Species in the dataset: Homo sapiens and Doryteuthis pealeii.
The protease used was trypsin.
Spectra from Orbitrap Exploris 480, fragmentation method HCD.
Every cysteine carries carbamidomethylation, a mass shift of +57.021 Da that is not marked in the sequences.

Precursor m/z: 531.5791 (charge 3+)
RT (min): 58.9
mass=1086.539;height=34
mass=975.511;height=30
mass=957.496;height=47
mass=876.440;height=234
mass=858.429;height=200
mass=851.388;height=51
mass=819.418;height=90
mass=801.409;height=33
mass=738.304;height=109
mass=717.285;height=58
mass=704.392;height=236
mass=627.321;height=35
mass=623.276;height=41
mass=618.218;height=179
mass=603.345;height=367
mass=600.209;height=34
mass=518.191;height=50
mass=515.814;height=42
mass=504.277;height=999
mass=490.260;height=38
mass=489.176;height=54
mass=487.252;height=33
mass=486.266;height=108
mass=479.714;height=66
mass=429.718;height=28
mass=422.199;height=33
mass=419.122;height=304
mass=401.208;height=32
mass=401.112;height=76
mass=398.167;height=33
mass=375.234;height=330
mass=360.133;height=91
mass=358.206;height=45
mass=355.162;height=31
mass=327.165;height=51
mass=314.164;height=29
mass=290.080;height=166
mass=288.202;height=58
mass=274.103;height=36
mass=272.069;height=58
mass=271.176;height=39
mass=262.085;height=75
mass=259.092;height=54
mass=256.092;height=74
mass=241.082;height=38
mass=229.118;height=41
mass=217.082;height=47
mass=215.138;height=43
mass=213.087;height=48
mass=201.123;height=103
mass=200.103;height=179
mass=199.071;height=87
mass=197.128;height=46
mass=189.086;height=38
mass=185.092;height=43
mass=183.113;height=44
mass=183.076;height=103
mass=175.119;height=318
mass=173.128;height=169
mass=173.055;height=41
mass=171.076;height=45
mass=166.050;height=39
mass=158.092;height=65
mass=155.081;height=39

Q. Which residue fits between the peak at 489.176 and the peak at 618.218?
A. It works out to 129.042, which fits glutamate (E) (residue mass 129.043).

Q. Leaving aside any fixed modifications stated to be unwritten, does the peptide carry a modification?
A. Nope.

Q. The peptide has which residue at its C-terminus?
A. It is arginine (R).

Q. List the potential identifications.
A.
1. AQCEEVGDTVESLR, 0.99

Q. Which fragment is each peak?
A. 158.092 y1-NH3 | 173.055 GD internal | 173.128 TV-CO internal | 175.119 y1 | 183.076 b2-NH3 | 183.113 TV-H2O internal | 189.086 DT-CO internal | 199.071 DT-H2O internal | 200.103 b2 | 201.123 TV internal | 217.082 DT internal | 229.118 EV internal | 241.082 EE-H2O internal | 256.092 GDT-H2O internal | 259.092 EE internal | 262.085 CE-CO internal | 271.176 y2-NH3 | 272.069 CE-H2O internal | 274.103 GDT internal | 288.202 y2 | 290.080 CE internal | 358.206 y3-NH3 | 360.133 b3 | 375.234 y3 | 401.112 CEE-H2O internal | 401.208 y7-H2O++ | 419.122 CEE internal | 429.718 y8-H2O++ | 486.266 y4-H2O | 487.252 y4-NH3 | 489.176 b4 | 504.277 y4 | 518.191 CEEV internal | 600.209 b5-H2O | 603.345 y5 | 618.218 b5 | 704.392 y6 | 717.285 b6 | 801.409 y7-H2O | 819.418 y7 | 858.429 y8-H2O | 876.440 y8 | 957.496 y9-H2O | 975.511 y9 | 1086.539 y10-H2O

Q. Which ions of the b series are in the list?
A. b2, b3, b4, b5 and b6.

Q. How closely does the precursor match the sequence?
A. With a calculated m/z of 531.5789, the error comes to +0.4 ppm.

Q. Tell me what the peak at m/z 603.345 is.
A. The ion y5 accounts for m/z 603.345: the last 5 residues (VESLR), charge 1+.

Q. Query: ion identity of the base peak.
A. The identity of the m/z 504.277 peak is y4: the last 4 residues (ESLR), charge 1+.